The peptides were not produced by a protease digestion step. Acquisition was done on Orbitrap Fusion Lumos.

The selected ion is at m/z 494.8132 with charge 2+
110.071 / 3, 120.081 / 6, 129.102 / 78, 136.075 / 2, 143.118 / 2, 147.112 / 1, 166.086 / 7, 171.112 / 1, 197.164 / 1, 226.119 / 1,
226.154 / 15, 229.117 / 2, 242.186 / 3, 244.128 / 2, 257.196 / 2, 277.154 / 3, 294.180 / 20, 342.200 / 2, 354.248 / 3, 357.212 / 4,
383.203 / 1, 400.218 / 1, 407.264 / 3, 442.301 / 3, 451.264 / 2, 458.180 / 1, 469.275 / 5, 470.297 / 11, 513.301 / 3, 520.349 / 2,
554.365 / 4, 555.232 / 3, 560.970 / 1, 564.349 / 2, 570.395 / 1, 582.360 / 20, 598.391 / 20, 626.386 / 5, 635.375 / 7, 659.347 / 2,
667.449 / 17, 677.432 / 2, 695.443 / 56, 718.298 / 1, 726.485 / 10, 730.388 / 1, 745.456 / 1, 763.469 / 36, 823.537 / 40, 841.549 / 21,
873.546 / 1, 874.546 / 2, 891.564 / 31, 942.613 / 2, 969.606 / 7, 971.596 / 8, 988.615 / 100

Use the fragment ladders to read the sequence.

Precursor (2+) at m/z 494.8132: neutral mass 987.612 Da.

The y-ion series, read from the C-terminus, with a start of 19.018 (water plus a proton):
y1 166.086: +147.068 = F
y2 294.180: +128.094 = K
y3 407.264: +113.084 = L/I
y4 520.349: +113.085 = L/I
y5 635.375: +115.026 = D
y6 763.469: +128.094 = K
y7 891.564: +128.095 = K
What is left from the last y ion to MH+: 97.06 = P

b series | from N-terminus | start H+ (1.007):
b2 226.154: +225.147 = possibly K + P
b3 354.248: +128.094 = K
b4 469.275: +115.027 = D
b5 582.360: +113.085 = L/I
b6 695.443: +113.083 = L/I
b7 823.537: +128.094 = K
Beyond the last b ion, up to the whole peptide (MH+, less water): 147.07 = F

The match is the peptide PKKDIIKF. Its calculated mass is 987.612 Da. Telling L from I takes more than these masses.

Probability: 99%
What each peak is: 120.081 imm. F; 166.086 y1; 226.154 b2; 229.117 internal DI; 242.186 internal IK; 244.128 internal KD; 257.196 internal KK; 277.154 y2-17; 294.180 y2; 342.200 internal DII; 354.248 b3; 357.212 internal KDI; 407.264 y3; 451.264 b4-18; 469.275 b4; 470.297 internal KDII; 520.349 y4; 554.365 a5; 564.349 b5-18; 582.360 b5; 635.375 y5; 667.449 a6; 677.432 b6-18; 695.443 b6; 745.456 y6-18; 763.469 y6; 823.537 b7; 873.546 y7-18; 891.564 y7; 988.615 p